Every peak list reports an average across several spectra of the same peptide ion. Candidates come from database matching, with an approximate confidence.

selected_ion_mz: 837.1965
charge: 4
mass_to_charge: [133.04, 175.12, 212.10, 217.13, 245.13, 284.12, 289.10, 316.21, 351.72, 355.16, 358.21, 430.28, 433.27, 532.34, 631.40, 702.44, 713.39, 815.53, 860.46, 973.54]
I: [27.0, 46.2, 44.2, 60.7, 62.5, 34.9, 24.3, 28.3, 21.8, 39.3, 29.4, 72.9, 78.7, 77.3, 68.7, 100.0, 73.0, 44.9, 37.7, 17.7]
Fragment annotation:
175.12 → y(1) +R
430.28 → y(4) +AIA
713.39 → y(7) +PAD
860.46 → y(8) +F
973.54 → y(9) +L
433.27 → b(1) +[iTRAQ8plex]-Q
532.34 → b(2) +V
631.40 → b(3) +V
702.44 → b(4) +A
815.53 → b(5) +L
212.10 → int(PN)
217.13 → int(PF-CO)
245.13 → int(PF)
284.12 → int(PAD)
289.10 → int(C[Carbamidomethyl]Q)
355.16 → int(PADA)
358.21 → int(PFL)
133.04 → C(cam) immonium
Assignment: [iTRAQ8plex]-QVVALC[Carbamidomethyl]QAPFLLDDPNVGMLFPADAIAR (prob. 90%)
Chemical formula: C144[13C]7H241N38[15N]O42S2; Theoretical neutral mass: 3344.7568 Da; Matched intensity: 95%; Bond coverage: 10 of 27; Species: Arabidopsis thaliana; Stretches of unproven order: C6-M19, P22-D24, A25-A27

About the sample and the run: Biological source: Arabidopsis thaliana. Fragmentation type: HCD.